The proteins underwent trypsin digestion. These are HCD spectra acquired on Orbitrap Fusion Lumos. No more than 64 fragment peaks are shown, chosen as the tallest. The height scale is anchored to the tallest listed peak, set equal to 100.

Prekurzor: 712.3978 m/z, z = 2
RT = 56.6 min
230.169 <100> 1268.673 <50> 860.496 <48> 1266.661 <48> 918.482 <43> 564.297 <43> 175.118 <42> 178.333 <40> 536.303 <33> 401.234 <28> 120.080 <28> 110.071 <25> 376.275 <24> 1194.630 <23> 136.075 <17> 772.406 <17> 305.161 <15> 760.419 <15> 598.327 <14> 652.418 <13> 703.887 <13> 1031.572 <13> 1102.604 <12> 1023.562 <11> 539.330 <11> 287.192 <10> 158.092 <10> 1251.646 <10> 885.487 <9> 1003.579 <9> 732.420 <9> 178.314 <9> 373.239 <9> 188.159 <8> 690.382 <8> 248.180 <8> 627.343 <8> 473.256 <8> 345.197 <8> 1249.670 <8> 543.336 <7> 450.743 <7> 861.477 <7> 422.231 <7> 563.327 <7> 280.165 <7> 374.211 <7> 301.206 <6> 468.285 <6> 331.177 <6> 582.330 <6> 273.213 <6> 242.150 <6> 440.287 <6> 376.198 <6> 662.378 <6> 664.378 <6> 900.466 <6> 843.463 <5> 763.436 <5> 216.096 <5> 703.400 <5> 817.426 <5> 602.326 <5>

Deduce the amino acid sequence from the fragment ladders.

Precursor m/z 712.3978 at 2+ works out to 1422.781 Da neutral mass.

Beginning at water plus a proton (19.018), read the y ions from the C-terminus:
y1 175.118: +156.100 = R
y? 563.327: +388.209 = unidentified residues
y? 664.378: +101.051 = T
y? 763.436: +99.058 = V
y? 860.496: +97.060 = P
y? 1023.562: +163.066 = Y
MH+ minus the last y ion: 400.23 = possibly G + N, after taking off the terminal +229.16

b ladder, read from the N-terminal end, beginning with a proton (1.007):
b1 287.192: +286.185 = G with the terminal +229.16
b2 401.234: +114.042 = N
b3 564.297: +163.063 = Y
b5 760.419: +196.122 = possibly P + V
b7 918.482: +158.063 = possibly A + S, or G + T
b8 1031.572: +113.090 = L/I
b9 1102.604: +71.032 = A
b10 1249.670: +147.066 = F
From the final b ion to the full peptide (MH+, water subtracted): 156.11 = R

From b 918.482, y 563.327 and the neutral mass: 57.01 = G

Assigned peptide (tmt)-GNYPVTGLAFR, theoretical mass 1422.782 Da. The steps do not tell L from I, so the letters chosen there are not shown by the ladders.

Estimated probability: 99%
Annotation:
175.118  y1
563.327  y5
664.378  y6
763.436  y7
860.496  y8
1023.562  y9
287.192  b1
401.234  b2
564.297  b3
760.419  b5
918.482  b7
1031.572  b8
1102.604  b9
1249.670  b10
158.092  y1-NH3
305.161  y2-NH3
376.198  y3-NH3
843.463  b6-H2O
900.466  b7-H2O
373.239  a2
536.303  a3
732.420  a5
1003.579  a8
703.400  prec-H2O++
703.887  prec-NH3++
242.150  internal GLA
120.080  F immonium
136.075  Y immonium
230.169  cleaved tag